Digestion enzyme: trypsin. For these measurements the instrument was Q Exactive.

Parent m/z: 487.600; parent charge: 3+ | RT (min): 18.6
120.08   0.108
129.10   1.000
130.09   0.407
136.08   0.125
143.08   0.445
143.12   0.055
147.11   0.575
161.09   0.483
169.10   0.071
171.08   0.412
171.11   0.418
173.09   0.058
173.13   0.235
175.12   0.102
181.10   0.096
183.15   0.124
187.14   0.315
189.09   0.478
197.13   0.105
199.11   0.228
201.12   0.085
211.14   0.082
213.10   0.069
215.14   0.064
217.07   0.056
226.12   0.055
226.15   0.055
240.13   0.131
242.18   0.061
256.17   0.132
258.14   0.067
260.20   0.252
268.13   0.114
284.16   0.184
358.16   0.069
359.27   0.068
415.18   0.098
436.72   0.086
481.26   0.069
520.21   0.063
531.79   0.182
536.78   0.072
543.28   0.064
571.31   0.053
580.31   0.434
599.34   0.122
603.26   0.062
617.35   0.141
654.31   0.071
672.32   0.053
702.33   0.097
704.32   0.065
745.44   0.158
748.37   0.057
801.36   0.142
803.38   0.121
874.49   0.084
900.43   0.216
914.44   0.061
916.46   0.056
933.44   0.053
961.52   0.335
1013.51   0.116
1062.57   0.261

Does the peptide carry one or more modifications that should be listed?
Negative.

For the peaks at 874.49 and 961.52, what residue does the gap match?
The spacing of 87.03 matches serine (S), whose residue mass is 87.03.

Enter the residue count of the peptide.
A total of 13 residues.

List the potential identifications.
STLPTSEKEEVIK [99%]

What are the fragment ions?
* 129.10 = y1-H2O
* 130.09 = y1-NH3
* 147.11 = y1
* 161.09 = a2
* 171.08 = b2-H2O
* 171.11 = internal PT-CO
* 181.10 = internal PT-H2O
* 183.15 = internal LP-CO
* 187.14 = internal TL-CO
* 189.09 = b2
* 197.13 = internal TL-H2O
* 199.11 = internal PT
* 211.14 = internal LP
* 215.14 = internal TL
* 240.13 = internal EK-H2O
* 242.18 = y2-H2O
* 258.14 = internal EK
* 260.20 = y2
* 284.16 = b3-H2O
* 358.16 = internal EEV
* 359.27 = y3
* 415.18 = internal PTSE
* 481.26 = y8++
* 531.79 = y9++
* 543.28 = internal PTSEK
* 571.31 = y10-H2O++
* 580.31 = y10++
* 599.34 = y5-H2O
* 617.35 = y5
* 672.32 = internal PTSEKE
* 745.44 = y6
* 874.49 = y7
* 961.52 = y8
* 1062.57 = y9

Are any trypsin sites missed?
The chain stayed uncut after K8, which makes 1.

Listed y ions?
y1, y2, y3, y5, y6, y7, y8, y9 and y10.

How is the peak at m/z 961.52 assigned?
Peak m/z 961.52 -> y8: the last 8 residues (SEKEEVIK), charge 1+.

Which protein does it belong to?
Uncharacterized protein (CC77DRAFT_360136, A0A177DB50, Alternaria alternata), residues 2269 to 2281 (other genes whose proteins hold it: 1).